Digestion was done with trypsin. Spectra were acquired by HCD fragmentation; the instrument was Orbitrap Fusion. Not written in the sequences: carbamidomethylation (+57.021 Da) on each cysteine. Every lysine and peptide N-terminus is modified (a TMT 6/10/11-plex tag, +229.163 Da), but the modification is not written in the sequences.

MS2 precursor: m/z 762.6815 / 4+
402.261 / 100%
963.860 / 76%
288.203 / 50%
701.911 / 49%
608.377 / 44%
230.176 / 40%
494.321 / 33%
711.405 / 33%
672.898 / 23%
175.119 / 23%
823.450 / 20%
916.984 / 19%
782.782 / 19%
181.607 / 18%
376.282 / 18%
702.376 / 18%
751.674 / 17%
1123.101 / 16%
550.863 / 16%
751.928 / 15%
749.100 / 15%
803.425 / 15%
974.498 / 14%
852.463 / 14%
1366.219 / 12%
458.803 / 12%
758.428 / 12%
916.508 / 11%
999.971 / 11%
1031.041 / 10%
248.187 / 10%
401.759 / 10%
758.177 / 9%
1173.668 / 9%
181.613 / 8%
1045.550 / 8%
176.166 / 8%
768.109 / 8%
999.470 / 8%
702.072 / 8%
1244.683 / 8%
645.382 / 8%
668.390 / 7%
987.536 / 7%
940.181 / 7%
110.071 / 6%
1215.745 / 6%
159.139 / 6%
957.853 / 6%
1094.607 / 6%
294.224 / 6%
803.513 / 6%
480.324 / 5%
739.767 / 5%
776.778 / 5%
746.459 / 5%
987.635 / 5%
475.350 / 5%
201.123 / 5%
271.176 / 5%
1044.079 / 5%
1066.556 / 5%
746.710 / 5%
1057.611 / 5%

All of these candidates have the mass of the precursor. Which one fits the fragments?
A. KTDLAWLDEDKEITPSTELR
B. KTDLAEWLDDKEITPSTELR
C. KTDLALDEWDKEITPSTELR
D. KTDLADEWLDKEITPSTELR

The peptide is KTDLALDEWDKEITPSTELR (C). Matched b and y ions by option: 21 for A, 21 for B, 28 for C and 21 for D.

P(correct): 99%
Fragment assignments: 175.119 y1; 271.176 y2-NH3; 288.203 y2; 294.224 b1++; 402.261 b3++; 458.803 b4++; 494.321 b5++; 550.863 b6++; 608.377 b7++; 668.390 b11+++; 672.898 b8++; 701.911 y10++; 702.376 y6; 711.405 b12+++; 749.100 b13+++; 758.177 prec-H2O++++; 758.428 prec-NH3++++; 782.782 b14+++; 803.425 y7; 803.513 b3; 823.450 b10++; 852.463 y12++; 916.508 y8; 916.984 y13++; 974.498 y14++; 987.635 b5; 1031.041 y15++; 1045.550 y9; 1057.611 b12-H2O++; 1066.556 y16++; 1123.101 y17++; 1173.668 b14++; 1215.745 b7